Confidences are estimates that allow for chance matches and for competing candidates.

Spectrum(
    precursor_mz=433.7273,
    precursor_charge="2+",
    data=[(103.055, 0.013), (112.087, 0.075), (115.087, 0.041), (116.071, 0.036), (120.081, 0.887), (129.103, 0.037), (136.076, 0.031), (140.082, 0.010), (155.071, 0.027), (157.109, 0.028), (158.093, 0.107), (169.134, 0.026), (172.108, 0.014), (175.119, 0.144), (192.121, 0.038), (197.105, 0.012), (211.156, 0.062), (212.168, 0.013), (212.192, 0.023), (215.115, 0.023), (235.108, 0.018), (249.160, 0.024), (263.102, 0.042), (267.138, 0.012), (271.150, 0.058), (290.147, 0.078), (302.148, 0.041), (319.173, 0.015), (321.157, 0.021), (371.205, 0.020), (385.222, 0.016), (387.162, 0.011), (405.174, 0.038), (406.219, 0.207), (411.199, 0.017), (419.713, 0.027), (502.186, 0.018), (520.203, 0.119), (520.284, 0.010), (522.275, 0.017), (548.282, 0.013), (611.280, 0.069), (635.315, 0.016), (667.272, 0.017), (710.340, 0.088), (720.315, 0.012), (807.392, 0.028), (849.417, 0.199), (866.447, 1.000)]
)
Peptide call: no reliable match

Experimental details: This sample is of Bacillus subtilis subsp. subtilis str. 168 origin. Digestion: trypsin. Measured on Q Exactive.